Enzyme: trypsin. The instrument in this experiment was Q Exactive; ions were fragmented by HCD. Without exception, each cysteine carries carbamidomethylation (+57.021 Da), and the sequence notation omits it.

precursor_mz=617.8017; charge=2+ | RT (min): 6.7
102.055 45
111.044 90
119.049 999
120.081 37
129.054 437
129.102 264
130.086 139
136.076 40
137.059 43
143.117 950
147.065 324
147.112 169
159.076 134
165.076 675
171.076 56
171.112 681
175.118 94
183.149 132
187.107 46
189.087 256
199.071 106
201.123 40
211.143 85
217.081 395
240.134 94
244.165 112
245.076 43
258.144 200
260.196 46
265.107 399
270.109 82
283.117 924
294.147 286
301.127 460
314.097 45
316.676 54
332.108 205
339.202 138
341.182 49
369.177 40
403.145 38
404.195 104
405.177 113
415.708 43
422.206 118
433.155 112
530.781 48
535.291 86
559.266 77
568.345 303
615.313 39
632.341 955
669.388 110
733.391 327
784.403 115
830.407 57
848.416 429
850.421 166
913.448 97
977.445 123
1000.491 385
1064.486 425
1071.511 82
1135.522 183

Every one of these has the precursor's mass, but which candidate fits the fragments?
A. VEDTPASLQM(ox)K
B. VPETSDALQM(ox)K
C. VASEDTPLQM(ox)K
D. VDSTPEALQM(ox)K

C

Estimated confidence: 99%
Annotated peaks: 147.112 y1, 294.147 y2, 422.206 y3, 535.291 y4, 632.341 y5, 316.676 y5^2, 733.391 y6, 848.416 y7, 977.445 y8, 1064.486 y9, 1135.522 y10, 171.112 b2, 258.144 b3, 129.102 y1-H2O, 130.086 y1-NH3, 404.195 y3-H2O, 405.177 y3-NH3, 568.345 y5-CH4SO, 615.313 y5-NH3, 669.388 y6-CH4SO, 830.407 y7-H2O, 415.708 y7-H2O^2, 1000.491 y9-CH4SO, 559.266 y10-H2O^2, 240.134 b3-H2O, 369.177 b4-H2O, 143.117 a2, 159.076 int. AS, 183.149 int. PL-CO, 189.087 int. SE-CO, 199.071 int. SE-H2O, 211.143 int. PL, 217.081 int. SE, 245.076 int. ED, 314.097 int. SED-H2O, 332.108 int. SED, 339.202 int. PLQ, 403.145 int. ASED, 433.155 int. SEDT, 102.055 immonium E